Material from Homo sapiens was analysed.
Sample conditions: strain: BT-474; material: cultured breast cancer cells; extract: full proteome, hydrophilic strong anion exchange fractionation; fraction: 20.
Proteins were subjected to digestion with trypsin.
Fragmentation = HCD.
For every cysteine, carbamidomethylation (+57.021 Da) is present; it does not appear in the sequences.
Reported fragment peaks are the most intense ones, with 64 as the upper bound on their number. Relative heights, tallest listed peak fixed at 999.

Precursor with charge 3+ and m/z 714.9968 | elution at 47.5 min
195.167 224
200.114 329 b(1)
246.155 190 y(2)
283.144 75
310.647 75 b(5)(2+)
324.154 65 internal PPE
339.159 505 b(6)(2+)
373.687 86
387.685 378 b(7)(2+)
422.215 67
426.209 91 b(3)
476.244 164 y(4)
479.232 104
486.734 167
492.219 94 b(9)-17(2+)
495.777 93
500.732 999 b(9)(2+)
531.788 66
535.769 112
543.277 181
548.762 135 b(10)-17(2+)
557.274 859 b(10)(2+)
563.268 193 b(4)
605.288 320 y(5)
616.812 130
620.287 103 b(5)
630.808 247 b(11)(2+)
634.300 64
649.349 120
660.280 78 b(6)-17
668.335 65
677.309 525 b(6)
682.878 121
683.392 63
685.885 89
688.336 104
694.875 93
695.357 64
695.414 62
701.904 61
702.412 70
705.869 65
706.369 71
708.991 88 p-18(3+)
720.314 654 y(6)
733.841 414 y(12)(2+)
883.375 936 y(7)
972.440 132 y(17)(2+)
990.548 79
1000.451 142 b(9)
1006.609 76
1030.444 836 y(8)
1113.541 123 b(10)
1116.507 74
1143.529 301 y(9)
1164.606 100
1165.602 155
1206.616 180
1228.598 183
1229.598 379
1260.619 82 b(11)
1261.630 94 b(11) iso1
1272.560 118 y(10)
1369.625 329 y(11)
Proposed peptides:
#1 [Carbamyl]-RPEHGGPPELFYDETEAR [99%]
Modified residues: carbamylation on the N-terminus
Monoisotopic mass: 2141.9766 Da
Matched intensity: 72%
Backbone bonds with an ion: 14 of 17
Precursor neutral mass: 2141.969 Da
Residues whose order the peaks leave open: P2-E3, T15-E16, A17-R18